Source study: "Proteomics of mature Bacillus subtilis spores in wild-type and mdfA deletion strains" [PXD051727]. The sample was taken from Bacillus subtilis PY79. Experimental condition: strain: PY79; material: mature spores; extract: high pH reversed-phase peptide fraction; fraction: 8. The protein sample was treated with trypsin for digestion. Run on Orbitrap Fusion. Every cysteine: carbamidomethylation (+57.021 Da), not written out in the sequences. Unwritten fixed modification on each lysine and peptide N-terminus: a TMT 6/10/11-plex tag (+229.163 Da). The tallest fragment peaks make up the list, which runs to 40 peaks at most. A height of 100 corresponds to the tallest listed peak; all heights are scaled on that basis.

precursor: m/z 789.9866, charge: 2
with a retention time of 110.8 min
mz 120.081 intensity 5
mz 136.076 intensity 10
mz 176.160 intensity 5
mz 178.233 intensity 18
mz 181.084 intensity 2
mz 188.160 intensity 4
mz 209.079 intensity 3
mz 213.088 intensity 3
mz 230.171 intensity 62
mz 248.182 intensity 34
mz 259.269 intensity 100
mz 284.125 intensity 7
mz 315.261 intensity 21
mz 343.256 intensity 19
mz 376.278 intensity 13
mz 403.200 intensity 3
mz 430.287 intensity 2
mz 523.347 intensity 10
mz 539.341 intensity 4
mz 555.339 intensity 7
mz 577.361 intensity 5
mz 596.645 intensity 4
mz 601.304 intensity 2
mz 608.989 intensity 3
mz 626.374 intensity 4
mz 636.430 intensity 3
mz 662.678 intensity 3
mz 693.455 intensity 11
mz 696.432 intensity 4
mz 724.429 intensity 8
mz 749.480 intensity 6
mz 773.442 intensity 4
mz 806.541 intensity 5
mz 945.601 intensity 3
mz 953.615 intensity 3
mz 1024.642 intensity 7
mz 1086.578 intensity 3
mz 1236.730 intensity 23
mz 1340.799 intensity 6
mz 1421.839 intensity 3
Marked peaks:
376.278	y1 +K
523.347	y2 +F
636.430	y3 +L
693.455	y4 +G
806.541	y5 +L
953.615	y6 +F
1024.642	y7 +A
1236.730	y9 +PD
343.256	b1 +I
555.339	b3 +PD
626.374	b4 +A
773.442	b5 +F
315.261	a1
284.125	int. PDA
601.304	int. PDAFLG
120.081	imm F
230.171	whole tag
Hits:
  IPDAFLGLFK, probability 0.99
Monoisotopic mass: 1577.9587 Da
Precursor mass error: -0.0 ppm
Share of listed intensity explained: 47%
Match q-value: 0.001
From protein: Putative NADP-dependent oxidoreductase YfmJ (yfmJ, O34812)
Protein positions: 315-324
Measured neutral mass: 1577.959 Da
Residues whose order the peaks leave open: P2-D3